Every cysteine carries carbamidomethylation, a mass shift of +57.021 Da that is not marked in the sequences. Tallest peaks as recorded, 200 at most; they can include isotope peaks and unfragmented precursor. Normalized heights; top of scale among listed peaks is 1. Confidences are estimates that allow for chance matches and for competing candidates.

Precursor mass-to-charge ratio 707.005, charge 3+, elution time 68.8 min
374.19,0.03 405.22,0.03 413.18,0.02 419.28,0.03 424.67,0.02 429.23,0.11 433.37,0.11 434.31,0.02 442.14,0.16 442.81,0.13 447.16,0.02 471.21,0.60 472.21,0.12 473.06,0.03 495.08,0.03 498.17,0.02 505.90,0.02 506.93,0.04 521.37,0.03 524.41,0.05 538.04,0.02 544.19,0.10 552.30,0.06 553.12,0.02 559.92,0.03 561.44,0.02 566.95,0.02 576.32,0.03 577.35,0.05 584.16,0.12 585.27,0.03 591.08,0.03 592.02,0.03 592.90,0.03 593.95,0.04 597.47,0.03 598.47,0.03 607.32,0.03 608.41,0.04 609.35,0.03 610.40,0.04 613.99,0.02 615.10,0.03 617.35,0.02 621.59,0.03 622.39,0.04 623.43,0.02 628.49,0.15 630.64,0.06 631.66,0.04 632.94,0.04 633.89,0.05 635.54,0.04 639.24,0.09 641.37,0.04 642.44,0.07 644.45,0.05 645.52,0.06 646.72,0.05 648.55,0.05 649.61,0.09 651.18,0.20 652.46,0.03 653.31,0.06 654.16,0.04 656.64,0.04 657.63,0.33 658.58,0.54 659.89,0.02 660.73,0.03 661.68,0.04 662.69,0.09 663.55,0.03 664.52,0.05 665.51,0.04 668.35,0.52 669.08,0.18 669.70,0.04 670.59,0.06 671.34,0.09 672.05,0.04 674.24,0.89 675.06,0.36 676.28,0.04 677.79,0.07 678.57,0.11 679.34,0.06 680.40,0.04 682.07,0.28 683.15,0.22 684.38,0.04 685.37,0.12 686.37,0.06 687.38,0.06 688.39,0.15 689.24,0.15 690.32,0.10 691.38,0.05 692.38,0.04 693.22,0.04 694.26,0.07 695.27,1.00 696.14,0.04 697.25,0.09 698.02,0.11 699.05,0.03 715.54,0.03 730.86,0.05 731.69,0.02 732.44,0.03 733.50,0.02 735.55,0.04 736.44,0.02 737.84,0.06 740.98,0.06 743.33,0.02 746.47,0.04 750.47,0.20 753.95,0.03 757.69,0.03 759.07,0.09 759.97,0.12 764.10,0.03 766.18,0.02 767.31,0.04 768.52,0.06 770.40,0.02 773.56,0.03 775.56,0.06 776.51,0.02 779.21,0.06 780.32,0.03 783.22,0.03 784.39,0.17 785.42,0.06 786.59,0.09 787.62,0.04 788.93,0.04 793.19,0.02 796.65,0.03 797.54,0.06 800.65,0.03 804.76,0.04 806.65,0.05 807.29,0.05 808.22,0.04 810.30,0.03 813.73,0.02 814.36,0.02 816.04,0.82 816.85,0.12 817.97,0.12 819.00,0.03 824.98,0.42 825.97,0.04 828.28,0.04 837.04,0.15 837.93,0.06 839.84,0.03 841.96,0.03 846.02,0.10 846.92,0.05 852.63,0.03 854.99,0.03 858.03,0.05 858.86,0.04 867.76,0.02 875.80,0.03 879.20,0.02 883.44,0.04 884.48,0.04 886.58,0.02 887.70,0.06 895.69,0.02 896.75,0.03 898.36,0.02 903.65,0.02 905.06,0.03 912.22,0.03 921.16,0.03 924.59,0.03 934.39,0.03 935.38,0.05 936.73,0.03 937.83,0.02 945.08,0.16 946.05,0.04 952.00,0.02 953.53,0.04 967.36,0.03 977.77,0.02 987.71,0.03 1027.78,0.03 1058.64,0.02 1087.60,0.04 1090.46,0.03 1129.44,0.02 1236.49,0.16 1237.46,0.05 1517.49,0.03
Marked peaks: y3 = 374.19, y4 = 471.21, y6 = 685.37, y7 = 786.59, y12++ = 657.63, y15++ = 846.02, b4 = 429.23, b6 = 639.24, b8 = 935.38, b11 = 1236.49, b15++ = 824.98, y15-H2O++ = 837.04, y17-H2O++ = 945.08, b12-H2O++ = 658.58, b13-H3PO4++ = 669.08, b15-H2O++ = 816.04, p-H3PO4+++ = 674.24, y4 isotope = 472.21, y6 isotope = 686.37, y7 isotope = 787.62, b11 isotope = 1237.46
Proposed sequence: VLDTPLS[Phospho]EGDEPTTLPAQR, 95%
Mods: phosphorylation on S7
Calculated mass: 2117.9882 Da
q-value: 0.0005
Species: Mus musculus
Neutral mass: 2117.993 Da

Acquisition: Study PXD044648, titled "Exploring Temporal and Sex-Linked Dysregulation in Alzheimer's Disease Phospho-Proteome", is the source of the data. This sample is of Mus musculus origin. Sample details: material: hippocampus; time: 9 months of age; extract: TiO2-enriched phosphopeptides. Digested with trypsin. Instrument used: LTQ Orbitrap Elite. Fragmentation used: CID. Expect fragment mass errors of up to 0.5 m/z.